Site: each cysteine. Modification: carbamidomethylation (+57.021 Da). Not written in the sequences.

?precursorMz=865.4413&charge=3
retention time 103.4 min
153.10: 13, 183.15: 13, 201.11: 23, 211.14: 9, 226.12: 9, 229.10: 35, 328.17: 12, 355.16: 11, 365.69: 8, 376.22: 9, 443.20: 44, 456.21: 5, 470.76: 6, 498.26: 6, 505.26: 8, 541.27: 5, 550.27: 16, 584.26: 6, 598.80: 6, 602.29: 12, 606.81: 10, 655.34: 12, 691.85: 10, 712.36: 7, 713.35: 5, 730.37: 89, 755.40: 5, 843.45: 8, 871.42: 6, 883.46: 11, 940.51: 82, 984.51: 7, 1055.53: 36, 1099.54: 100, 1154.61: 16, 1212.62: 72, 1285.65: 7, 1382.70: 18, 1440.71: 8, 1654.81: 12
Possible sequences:
- TDQTRPTALDLPMVDPLPQETQK (confident)
Chemical formula: C111H184N30O39S; Monoisotopic mass: 2593.3058 Da; Intensity explained: 96%; Protein: Alkylhydroperoxidase AhpD family core domain protein (SPO3757, Q5LM06); Residues: 2-24; Order not shown by the fragments: T1-R5, P6-A8, P18-Q19, T21-K23
Fragment matches:
376.22  y3
505.26  y4
730.37  y6
365.69  y6^2
843.45  y7
940.51  y8
470.76  y8^2
1055.53  y9
1154.61  y10
1285.65  y11
1382.70  y12
691.85  y12^2
602.29  b5
871.42  b8
984.51  b9
1099.54  b10
550.27  b10^2
1212.62  b11
606.81  b11^2
655.34  b12^2
1440.71  b13
1654.81  b15
712.36  y6-H2O
713.35  y6-NH3
541.27  b10-H2O^2
183.15  internal-LP-CO
201.11  internal-PM-CO
211.14  internal-LP
226.12  internal-PQ
229.10  internal-PM
328.17  internal-PMV
355.16  internal-PQE
443.20  internal-PMVD
456.21  internal-PQET
498.26  internal-PTALD
584.26  internal-PQETQ

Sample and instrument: Organisms in this study: Alteromonas macleodii and Ruegeria pomeroyi DSS-3. Sample details: strain: DSS-3; material: cells; medium: glucose + acetate. Digestion enzyme: trypsin. Acquired on Orbitrap Fusion.